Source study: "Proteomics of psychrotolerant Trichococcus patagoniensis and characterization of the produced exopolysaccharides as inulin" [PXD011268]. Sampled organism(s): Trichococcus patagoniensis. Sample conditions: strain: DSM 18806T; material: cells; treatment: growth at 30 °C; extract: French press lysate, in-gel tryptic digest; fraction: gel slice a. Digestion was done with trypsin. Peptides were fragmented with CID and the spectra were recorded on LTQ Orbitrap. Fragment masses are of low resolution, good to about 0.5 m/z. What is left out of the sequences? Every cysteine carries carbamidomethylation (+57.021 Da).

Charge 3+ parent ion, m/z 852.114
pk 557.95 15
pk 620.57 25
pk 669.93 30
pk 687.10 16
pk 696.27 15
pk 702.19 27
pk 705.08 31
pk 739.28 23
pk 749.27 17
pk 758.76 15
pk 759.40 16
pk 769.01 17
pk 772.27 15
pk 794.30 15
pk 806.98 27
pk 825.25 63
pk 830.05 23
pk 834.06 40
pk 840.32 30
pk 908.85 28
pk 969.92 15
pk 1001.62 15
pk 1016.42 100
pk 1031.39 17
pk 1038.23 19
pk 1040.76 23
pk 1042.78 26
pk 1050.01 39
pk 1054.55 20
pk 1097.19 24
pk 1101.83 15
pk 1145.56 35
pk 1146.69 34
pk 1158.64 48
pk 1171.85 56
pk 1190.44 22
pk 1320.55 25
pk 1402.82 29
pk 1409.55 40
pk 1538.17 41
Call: VLDGAVALLDAQSGVEPQTETVWR
Estimated probability: 0.90
Formula: C112H180N30O38
Protein match: Elongation factor G (fusA, A0A2T5IP98)
Species: Trichococcus patagoniensis
Neutral mass: 2553.320 Da
Stretches of unproven order: V1-L2, D3-A5, V6-L8, L9-D10, Q12-V15, P17-W23
Peaks accounted for: 1016.42 y8, 1171.85 y22++, 1409.55 b15, 1050.01 y19++, 1145.56 y9, 705.08 b15++, 908.85 y16++, 739.28 b8, 1190.44 b23++, 696.27 b15-H2O++, 758.76 y13++, 794.30 y14++